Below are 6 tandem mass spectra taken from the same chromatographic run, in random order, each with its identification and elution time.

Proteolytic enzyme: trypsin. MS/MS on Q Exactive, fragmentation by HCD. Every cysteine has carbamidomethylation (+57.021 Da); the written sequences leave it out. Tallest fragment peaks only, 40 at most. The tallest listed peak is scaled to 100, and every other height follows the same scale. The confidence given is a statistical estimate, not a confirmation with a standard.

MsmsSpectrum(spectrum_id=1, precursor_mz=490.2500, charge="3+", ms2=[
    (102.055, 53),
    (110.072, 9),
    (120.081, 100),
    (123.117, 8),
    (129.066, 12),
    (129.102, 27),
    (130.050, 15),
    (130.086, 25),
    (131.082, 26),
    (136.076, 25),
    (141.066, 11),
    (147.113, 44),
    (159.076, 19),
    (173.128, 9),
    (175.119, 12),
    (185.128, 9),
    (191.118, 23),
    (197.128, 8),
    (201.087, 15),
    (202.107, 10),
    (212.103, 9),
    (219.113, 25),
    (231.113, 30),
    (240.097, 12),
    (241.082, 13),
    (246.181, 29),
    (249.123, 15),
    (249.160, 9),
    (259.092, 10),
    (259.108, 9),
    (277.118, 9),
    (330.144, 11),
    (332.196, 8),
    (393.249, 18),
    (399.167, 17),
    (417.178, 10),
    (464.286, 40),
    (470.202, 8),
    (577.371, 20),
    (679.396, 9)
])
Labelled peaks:
  147.11 y1
  246.18 y2
  393.25 y3
  197.13 y3^2+
  464.29 y4
  577.37 y5
  277.12 b2
  129.10 y1-H2O
  130.09 y1-NH3
  259.11 b2-H2O
  330.14 b3-H2O
  417.18 b4-H2O
  102.06 a1
  249.12 a2
  131.08 internal-AS-CO
  141.07 internal-AS-H2O
  159.08 internal-AS
  185.13 internal-IA
  191.12 internal-FA-CO
  201.09 internal-AE
  219.11 internal-FA
  241.08 internal-EE-H2O
  259.09 internal-EE
  332.20 internal-IAF
  120.08 immonium F
Assignment: EFASAEEQIAFVK
Conf.: confident, 99%
Eluted at 27.1 min

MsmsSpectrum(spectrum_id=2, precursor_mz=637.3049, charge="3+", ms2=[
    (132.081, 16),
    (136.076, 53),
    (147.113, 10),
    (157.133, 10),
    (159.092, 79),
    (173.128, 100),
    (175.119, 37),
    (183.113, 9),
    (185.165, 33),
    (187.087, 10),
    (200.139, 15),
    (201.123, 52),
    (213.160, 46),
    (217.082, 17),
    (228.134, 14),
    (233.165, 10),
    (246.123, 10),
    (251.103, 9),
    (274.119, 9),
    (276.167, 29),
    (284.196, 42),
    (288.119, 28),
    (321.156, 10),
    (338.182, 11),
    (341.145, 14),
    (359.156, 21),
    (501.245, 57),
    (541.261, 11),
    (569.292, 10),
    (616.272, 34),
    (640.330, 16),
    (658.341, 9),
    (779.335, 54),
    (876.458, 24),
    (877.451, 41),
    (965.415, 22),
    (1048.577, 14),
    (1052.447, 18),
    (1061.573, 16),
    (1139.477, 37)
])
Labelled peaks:
  175.12 y1
  338.18 y2
  501.25 y3
  616.27 y4
  779.34 y5
  965.42 y6
  1052.45 y7
  1139.48 y8
  201.12 b2
  658.34 b7
  321.16 y2-NH3
  183.11 b2-H2O
  569.29 b6-H2O
  640.33 b7-H2O
  173.13 a2
  217.08 internal-SE
  246.12 internal-SW-CO
  274.12 internal-SW
  288.12 internal-SEA
  359.16 internal-SEAA
  136.08 immonium Y
  159.09 immonium W
Assignment: TVVSEAAISSWYDYYR
Conf.: confident, 99%
Eluted at 40.7 min

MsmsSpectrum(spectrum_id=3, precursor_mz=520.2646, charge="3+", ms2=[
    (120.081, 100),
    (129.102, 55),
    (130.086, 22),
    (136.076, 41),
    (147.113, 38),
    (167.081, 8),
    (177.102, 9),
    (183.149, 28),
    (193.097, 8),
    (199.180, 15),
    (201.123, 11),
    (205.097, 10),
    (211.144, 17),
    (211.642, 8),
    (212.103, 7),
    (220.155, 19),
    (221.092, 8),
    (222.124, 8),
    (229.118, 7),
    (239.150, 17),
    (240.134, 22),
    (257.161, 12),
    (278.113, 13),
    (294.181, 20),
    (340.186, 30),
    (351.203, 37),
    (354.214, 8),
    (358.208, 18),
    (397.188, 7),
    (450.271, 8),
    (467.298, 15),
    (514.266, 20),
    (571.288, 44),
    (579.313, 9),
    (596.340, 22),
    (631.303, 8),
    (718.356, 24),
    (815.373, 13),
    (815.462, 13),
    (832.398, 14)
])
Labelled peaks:
  147.11 y1
  294.18 y2
  351.20 y3
  514.27 y4
  571.29 y5
  718.36 y6
  832.40 y7
  257.16 b2
  354.21 b3
  467.30 b4
  596.34 b5
  129.10 y1-H2O
  130.09 y1-NH3
  815.37 y7-NH3
  239.15 b2-H2O
  240.13 b2-NH3
  120.08 b2-H2O^2+
  450.27 b4-NH3
  579.31 b5-NH3
  177.10 internal-FG-CO
  183.15 internal-PI-CO
  193.10 internal-GY-CO
  205.10 internal-FG
  211.14 internal-PI
  221.09 internal-GY
  278.11 internal-GYG
  340.19 internal-PIE
  136.08 immonium Y
Assignment: KQPIEMNFGYGFK
Conf.: confident, 99%
Eluted at 23.3 min

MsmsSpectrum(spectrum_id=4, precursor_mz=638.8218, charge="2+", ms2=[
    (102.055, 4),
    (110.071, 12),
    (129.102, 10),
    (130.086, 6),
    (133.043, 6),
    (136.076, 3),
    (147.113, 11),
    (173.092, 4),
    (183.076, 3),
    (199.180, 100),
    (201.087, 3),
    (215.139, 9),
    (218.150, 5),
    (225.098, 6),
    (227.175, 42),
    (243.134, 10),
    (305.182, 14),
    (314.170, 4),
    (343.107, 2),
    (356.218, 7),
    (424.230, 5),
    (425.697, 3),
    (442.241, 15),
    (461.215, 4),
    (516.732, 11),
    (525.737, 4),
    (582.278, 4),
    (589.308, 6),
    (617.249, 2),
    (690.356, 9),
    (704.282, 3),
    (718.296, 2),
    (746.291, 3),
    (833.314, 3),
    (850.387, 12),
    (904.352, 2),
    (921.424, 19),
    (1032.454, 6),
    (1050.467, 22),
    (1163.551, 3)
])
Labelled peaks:
  147.11 y1
  218.15 y2
  305.18 y3
  442.24 y4
  589.31 y5
  690.36 y6
  850.39 y7
  425.70 y7^2+
  921.42 y8
  461.22 y8^2+
  1050.47 y9
  525.74 y9^2+
  1163.55 y10
  582.28 y10^2+
  227.18 b2
  356.22 b3
  129.10 y1-H2O
  130.09 y1-NH3
  424.23 y4-H2O
  1032.45 y9-H2O
  516.73 y9-H2O^2+
  199.18 a2
  173.09 internal-EA-CO
  183.08 internal-EA-H2O
  201.09 internal-EA
  215.14 internal-LE-CO
  225.10 internal-HS
  243.13 internal-LE
  314.17 internal-LEA
  102.06 immonium E
  110.07 immonium H
  133.04 immonium C(cam)
Assignment: LLEACTFHSAK
Conf.: confident, 99%
Eluted at 13.3 min

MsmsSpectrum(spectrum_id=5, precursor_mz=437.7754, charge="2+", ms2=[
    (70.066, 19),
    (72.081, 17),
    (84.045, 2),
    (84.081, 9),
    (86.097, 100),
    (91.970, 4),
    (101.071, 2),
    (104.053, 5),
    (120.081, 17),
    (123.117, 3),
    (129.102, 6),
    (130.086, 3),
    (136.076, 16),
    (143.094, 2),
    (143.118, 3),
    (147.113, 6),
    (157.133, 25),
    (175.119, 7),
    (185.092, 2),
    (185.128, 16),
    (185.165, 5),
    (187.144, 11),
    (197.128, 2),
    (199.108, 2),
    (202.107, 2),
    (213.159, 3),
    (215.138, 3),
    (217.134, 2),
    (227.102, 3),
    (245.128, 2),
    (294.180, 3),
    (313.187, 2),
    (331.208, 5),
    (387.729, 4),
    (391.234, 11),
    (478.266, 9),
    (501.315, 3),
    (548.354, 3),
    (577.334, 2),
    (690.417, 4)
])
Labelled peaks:
  147.11 y1
  294.18 y2
  391.23 y3
  478.27 y4
  577.33 y5
  690.42 y6
  185.13 b2
  129.10 y1-H2O
  130.09 y1-NH3
  157.13 a2
  185.09 internal-SP
  185.17 internal-LV-CO
  213.16 internal-LV
  217.13 internal-PF-CO
  245.13 internal-PF
  70.07 immonium P
  72.08 immonium V
  84.08 immonium K-NH3
  86.10 immonium L/I
  120.08 immonium F
Assignment: LALVSPFK
Conf.: confident, 99%
Eluted at 26.4 min

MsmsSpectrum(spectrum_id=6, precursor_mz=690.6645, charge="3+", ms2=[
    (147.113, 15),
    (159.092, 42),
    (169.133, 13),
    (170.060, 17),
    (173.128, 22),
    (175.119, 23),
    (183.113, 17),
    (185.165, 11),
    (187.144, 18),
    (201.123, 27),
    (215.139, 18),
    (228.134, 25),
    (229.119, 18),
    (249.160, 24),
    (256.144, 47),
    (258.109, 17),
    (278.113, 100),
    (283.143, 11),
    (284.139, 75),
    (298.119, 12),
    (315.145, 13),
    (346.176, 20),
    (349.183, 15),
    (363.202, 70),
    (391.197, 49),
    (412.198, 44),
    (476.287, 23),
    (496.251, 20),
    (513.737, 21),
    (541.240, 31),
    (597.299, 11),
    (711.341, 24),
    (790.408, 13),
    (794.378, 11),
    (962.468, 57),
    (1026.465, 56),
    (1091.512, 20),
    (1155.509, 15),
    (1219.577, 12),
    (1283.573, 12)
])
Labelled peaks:
  175.12 y1
  349.18 y3
  496.25 y4
  597.30 y5
  711.34 y6
  1026.47 y9
  513.74 y9^2+
  1155.51 y10
  1283.57 y11
  278.11 b3
  391.20 b4
  794.38 y7-CH4SO
  962.47 y9-CH4SO
  1091.51 y10-CH4SO
  1219.58 y11-CH4SO
  363.20 a4
  412.20 internal-PWQ
  541.24 internal-PWQE
  159.09 immonium W
Assignment: GGYILPWQEPAM[+15.9949]NTFSSR
Conf.: confident, 99%
Eluted at 37.8 min